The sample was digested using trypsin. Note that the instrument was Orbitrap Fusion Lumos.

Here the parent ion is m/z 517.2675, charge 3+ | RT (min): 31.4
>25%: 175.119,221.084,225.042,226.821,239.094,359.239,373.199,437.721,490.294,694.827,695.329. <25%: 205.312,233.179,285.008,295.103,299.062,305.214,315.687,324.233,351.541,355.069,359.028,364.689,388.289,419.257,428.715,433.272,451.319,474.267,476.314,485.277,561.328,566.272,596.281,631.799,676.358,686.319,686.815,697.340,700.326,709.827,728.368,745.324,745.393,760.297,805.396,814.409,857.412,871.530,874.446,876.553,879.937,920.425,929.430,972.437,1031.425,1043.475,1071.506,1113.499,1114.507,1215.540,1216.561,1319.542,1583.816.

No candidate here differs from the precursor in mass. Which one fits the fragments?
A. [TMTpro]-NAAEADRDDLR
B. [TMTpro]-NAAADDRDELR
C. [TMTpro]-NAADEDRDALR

C
Match counts for b and y ions: 6 for A, 6 for B and 16 for C.

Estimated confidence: confident, 99%
Matched peaks:
y1: 175.12
y3: 359.24
y4: 474.27
y5^2: 315.69
y6: 745.39
y6^2: 373.20
y7^2: 437.72
y10^2: 566.27
b1: 419.26
b2: 490.29
b3: 561.33
b4: 676.36
b5: 805.40
b6: 920.43
b8^2: 596.28
b9^2: 631.80
y6-NH3: 728.37
y6-NH3^2: 364.69
y7-NH3: 857.41
y7-H2O^2: 428.72
y8-NH3: 972.44
y9-NH3: 1043.48
y10-NH3: 1114.51
whole tag: 305.21